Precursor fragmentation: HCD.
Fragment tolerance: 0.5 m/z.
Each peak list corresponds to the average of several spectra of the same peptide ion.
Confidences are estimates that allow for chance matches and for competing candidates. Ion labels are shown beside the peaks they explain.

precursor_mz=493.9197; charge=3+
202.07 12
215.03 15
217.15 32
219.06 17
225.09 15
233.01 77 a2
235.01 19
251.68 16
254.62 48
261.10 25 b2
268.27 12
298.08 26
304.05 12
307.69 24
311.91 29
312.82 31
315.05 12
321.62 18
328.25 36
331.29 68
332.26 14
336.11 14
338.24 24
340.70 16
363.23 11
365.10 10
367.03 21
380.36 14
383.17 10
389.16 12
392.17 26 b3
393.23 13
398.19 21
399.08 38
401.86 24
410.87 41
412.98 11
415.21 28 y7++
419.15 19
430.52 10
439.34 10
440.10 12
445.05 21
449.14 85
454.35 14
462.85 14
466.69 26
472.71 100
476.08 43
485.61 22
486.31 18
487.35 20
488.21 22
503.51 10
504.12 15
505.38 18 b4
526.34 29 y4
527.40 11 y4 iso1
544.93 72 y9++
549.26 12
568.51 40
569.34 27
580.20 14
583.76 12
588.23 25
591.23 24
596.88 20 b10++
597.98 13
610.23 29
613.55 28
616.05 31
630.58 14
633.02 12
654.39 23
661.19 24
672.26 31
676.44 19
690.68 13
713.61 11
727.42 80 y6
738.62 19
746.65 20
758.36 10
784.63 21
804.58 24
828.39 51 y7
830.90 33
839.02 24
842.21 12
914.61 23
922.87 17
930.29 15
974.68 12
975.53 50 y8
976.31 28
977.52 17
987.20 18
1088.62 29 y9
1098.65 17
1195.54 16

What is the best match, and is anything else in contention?
M[+15.9949]IMLFTNSHTIR, confident, 98%

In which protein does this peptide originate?
Lysine--tRNA ligase, heat inducible (lysU, P0A8N5), residues 482 to 493.

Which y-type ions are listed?
y4, y6, y7, y8 and y9.